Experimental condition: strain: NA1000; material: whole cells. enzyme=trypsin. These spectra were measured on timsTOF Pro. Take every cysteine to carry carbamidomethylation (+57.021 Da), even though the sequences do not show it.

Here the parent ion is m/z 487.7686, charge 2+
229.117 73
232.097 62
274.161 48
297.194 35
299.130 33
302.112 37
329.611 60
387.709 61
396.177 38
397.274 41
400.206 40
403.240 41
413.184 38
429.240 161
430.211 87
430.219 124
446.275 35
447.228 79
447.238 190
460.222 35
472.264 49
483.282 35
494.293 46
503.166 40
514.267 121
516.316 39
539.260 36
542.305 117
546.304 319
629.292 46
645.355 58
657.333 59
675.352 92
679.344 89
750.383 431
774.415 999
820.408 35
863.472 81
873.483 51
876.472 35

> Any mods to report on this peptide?
Negative.

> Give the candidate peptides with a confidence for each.
#1 TVVEVWNK - 99%

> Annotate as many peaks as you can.
229.117 = internal VE | 387.709 = y(6)^2 | 429.240 = b(4) | 430.211 = y(3)-NH3 | 447.238 = y(3) | 514.267 = internal VEVW | 546.304 = y(4) | 657.333 = y(5)-H2O | 675.352 = y(5) | 774.415 = y(6) | 873.483 = y(7)

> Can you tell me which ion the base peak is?
mz=774.415; ion=y(6); description=the last 6 residues (VEVWNK), charge 1+